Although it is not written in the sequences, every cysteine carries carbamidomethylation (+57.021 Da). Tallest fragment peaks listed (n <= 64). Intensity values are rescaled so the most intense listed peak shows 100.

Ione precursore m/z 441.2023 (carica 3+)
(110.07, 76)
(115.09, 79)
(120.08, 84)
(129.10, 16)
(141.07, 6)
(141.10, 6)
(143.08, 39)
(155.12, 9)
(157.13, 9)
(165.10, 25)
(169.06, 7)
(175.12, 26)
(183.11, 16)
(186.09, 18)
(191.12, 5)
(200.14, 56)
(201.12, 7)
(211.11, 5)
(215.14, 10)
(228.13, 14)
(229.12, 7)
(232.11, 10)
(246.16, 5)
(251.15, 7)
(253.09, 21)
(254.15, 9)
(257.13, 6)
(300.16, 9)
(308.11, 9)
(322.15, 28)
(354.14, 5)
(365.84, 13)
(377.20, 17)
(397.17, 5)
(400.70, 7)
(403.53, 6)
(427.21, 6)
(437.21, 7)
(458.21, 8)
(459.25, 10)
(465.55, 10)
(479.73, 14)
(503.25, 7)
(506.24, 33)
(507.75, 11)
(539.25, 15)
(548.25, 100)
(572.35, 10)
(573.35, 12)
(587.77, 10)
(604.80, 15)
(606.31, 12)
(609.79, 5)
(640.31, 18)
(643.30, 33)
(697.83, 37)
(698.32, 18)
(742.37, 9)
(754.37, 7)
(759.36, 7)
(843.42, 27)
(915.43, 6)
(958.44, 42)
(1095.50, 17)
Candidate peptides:
1) FCVDGHFFHR | 99%
Mods: only the fixed ones; Elemental formula: C61H80N18O14S; Calculated mass: 1320.5822 Da; Precursor mass error: +2.2 ppm; Backbone bonds with an ion: 7 of 9; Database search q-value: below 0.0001; Protein match: [F-actin]-monooxygenase MICAL1 (Mical1, Q8VDP3); Species: Mus musculus; Observed mass: 1320.585 Da
Labelled peaks:
(110.07, 76) imm(H)
(115.09, 79) ?
(120.08, 84) imm(F)
(129.10, 16) ?
(141.07, 6) ?
(141.10, 6) ?
(143.08, 39) ?
(155.12, 9) ?
(157.13, 9) ?
(165.10, 25) ?
(169.06, 7) ?
(175.12, 26) y1
(183.11, 16) ?
(186.09, 18) ?
(191.12, 5) ?
(200.14, 56) ?
(201.12, 7) ?
(211.11, 5) ?
(215.14, 10) ?
(228.13, 14) ?
(229.12, 7) ?
(232.11, 10) ?
(246.16, 5) ?
(251.15, 7) ?
(253.09, 21) ?
(254.15, 9) ?
(257.13, 6) ?
(300.16, 9) ?
(308.11, 9) b2
(322.15, 28) ?
(354.14, 5) ?
(365.84, 13) ?
(377.20, 17) ?
(397.17, 5) ?
(400.70, 7) y6 2+
(403.53, 6) ?
(427.21, 6) ?
(437.21, 7) ?
(458.21, 8) y7 2+
(459.25, 10) y3
(465.55, 10) ?
(479.73, 14) ?
(503.25, 7) ?
(506.24, 33) ?
(507.75, 11) y8 2+
(539.25, 15) ?
(548.25, 100) ?
(572.35, 10) ?
(573.35, 12) ?
(587.77, 10) y9 2+
(604.80, 15) ?
(606.31, 12) y4
(609.79, 5) ?
(640.31, 18) ?
(643.30, 33) ?
(697.83, 37) ?
(698.32, 18) ?
(742.37, 9) ?
(754.37, 7) ?
(759.36, 7) ?
(843.42, 27) ?
(915.43, 6) y7
(958.44, 42) ?
(1095.50, 17) ?

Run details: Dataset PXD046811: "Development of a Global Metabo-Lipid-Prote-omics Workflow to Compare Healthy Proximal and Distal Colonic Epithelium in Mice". Species: Mus musculus. Sample details: genotype: wild type; health: healthy. Protease used: trypsin. Setup: Q Exactive HF-X, HCD.